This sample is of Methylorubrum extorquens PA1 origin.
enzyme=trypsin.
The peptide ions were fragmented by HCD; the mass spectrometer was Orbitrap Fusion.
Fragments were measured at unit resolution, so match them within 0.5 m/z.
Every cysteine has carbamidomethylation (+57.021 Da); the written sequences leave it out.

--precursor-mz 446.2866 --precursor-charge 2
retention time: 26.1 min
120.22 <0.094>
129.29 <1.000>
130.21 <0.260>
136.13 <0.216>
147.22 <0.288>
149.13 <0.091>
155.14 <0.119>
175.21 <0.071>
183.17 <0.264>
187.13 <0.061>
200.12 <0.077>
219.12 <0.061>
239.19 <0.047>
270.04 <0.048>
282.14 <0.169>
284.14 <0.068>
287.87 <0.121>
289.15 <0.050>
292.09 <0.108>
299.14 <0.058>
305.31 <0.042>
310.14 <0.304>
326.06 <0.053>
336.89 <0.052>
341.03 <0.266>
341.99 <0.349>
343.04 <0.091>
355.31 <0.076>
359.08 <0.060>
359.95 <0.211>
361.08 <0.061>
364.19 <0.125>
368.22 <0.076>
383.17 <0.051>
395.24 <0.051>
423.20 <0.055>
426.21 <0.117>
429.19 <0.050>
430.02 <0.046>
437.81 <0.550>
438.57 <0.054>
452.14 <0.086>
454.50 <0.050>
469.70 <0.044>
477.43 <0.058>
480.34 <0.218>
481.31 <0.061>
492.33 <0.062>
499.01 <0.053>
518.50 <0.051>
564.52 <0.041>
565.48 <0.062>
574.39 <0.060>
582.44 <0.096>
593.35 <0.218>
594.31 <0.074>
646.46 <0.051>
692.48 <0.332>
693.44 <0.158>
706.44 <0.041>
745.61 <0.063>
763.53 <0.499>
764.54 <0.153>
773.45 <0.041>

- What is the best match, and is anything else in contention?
  - KAVLGLYK (0.99)

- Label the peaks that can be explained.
  136.13 → imm Y
147.22 → y1
183.17 → b2-17
200.12 → b2
282.14 → b3-17
310.14 → y2
395.24 → b4-17
423.20 → y3
480.34 → y4
481.31 → y4+i
564.52 → b6-18
565.48 → b6-17
582.44 → b6
593.35 → y5
594.31 → y5+i
692.48 → y6
693.44 → y6+i
763.53 → y7
764.54 → y7+i

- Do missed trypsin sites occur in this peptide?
  The number of missed sites is 1: after K1.

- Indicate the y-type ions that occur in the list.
  y1, y2, y3, y4, y5, y6 and y7.